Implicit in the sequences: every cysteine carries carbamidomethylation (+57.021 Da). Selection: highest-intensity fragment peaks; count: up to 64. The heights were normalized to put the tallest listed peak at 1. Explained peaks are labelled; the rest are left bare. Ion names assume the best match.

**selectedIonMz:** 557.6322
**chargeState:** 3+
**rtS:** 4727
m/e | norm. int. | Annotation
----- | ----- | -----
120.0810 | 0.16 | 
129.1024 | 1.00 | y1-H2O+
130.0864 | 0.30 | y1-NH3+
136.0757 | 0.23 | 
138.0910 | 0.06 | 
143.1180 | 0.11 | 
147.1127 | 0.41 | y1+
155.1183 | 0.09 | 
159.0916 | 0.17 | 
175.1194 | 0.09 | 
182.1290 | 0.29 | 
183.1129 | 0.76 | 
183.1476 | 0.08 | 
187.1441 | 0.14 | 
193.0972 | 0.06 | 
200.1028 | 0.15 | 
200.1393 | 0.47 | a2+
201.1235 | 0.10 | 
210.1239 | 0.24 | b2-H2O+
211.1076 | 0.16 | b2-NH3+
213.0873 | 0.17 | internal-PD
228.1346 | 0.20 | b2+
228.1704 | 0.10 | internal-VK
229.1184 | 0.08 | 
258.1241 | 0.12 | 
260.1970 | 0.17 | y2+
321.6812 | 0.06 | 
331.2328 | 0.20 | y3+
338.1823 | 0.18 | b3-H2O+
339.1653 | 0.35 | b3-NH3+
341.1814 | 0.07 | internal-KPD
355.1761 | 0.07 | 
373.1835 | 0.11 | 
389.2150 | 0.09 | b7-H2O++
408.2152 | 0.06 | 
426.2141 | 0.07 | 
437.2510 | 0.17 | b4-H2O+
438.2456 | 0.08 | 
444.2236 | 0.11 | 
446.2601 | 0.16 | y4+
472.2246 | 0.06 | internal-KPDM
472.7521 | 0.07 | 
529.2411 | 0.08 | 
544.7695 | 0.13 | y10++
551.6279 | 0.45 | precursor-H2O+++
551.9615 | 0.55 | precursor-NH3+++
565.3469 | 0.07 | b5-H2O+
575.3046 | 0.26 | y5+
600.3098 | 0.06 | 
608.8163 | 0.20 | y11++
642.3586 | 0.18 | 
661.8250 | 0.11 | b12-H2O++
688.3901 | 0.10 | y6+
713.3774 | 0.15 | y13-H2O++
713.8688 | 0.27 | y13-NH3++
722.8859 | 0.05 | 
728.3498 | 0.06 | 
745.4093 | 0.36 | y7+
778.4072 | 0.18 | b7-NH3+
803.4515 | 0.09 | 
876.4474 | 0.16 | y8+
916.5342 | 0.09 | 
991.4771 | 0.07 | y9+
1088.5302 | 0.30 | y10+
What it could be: {"QVQVKPDMGLEDALK": "99%"}
Monoisotopic mass: 1669.8709 Da | Precursor error: +2.3 ppm | Explained intensity: 67% | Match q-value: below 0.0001 | Protein match: DJ-1/PfpI domain-containing protein (NEMVEDRAFT_v1g190290, A7SJ12) | Location: 52-66 | Neutral mass: 1669.875 Da | Order not fixed by the main ion series: Q1-V2, Q3-V4

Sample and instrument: Sample species: Nematostella vectensis. Proteins were subjected to digestion with trypsin. Instrument and fragmentation method: Q Exactive, HCD.